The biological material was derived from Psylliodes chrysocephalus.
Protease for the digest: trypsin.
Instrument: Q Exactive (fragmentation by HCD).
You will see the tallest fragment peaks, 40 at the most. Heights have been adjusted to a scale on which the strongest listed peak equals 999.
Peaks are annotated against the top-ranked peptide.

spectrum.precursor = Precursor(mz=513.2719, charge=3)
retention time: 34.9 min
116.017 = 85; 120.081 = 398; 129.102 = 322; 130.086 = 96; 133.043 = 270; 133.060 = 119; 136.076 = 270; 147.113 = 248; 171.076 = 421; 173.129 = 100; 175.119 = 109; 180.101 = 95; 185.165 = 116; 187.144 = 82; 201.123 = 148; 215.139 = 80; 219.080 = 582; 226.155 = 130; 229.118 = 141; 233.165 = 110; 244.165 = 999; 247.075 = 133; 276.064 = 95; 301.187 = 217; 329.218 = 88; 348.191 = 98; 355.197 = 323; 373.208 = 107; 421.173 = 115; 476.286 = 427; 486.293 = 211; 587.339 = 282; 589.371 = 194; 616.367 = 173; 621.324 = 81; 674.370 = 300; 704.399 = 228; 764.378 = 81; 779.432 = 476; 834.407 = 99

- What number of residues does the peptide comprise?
  Number of residues: 13.

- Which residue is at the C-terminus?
  The residue is lysine (K).

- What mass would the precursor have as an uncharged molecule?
  1536.794 Da, which is the difference m/z − 1.00728 multiplied by 3.

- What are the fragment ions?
  147.11: y1 | 244.17: y2 | 373.21: y3 | 486.29: y4 | 587.34: y5 | 674.37: y6 | 834.41: y7 | 329.22: b3 | 476.29: b4 | 589.37: b5 | 704.40: b6 | 129.10: y1-H2O | 130.09: y1-NH3 | 226.16: y2-H2O | 355.20: y3-H2O | 173.13: int. SL-CO | 187.14: int. TI-CO | 201.12: int. SL | 215.14: int. TI | 229.12: int. ID | 276.06: int. DC(cam) | 348.19: int. SLF | 120.08: imm(F) | 133.04: imm(C(cam))

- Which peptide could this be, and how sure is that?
  1. KSLFIDC(cam)STIEPK [99%]

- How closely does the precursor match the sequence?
  Referenced to the computed m/z of 513.2692, the error is +5.3 ppm.

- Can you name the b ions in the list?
  b3, b4, b5 and b6.

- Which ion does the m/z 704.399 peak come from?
  m/z 704.399 = b6; the first 6 residues (KSLFID), charge 1+.